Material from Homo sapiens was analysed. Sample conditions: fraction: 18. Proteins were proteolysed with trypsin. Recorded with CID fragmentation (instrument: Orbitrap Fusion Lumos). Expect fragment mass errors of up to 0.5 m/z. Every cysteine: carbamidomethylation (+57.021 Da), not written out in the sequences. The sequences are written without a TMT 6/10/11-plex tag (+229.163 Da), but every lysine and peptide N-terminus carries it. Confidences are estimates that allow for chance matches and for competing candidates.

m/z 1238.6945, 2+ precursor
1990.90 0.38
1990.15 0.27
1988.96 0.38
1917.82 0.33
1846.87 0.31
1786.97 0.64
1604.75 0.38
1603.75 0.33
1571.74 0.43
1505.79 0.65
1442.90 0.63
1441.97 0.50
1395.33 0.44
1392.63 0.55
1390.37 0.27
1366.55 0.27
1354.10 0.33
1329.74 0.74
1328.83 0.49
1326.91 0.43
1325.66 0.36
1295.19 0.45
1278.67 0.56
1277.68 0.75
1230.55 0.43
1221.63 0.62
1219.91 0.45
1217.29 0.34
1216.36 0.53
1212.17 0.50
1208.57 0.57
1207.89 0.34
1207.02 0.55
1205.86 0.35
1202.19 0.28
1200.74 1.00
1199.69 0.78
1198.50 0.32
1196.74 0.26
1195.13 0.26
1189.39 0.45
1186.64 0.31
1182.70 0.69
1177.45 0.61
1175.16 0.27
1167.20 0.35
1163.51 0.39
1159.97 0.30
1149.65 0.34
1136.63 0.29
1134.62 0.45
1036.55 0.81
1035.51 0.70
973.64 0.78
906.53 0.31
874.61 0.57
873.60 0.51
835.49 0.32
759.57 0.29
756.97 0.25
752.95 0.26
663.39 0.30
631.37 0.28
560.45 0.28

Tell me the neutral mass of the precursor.
The value is 2475.374 Da, the product of (m/z − 1.00728) and 2.

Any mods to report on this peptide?
No, nothing to report.

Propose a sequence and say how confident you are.
GTVGFSGAELENLVNQAALK - 99%

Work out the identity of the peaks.
1199.69 -> y9, 1277.68 -> b11, 1035.51 -> b9, 1278.67 -> b11 M+1, 873.60 -> y6, 1441.97 -> y11, 1328.83 -> y10, 1604.75 -> b14 M+1, 1603.75 -> b14, 835.49 -> b7, 906.53 -> b8, 663.39 -> a5, 759.57 -> y5, 560.45 -> y3, 631.37 -> y4, 1990.15 -> y17

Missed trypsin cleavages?
Missed cleavages: none.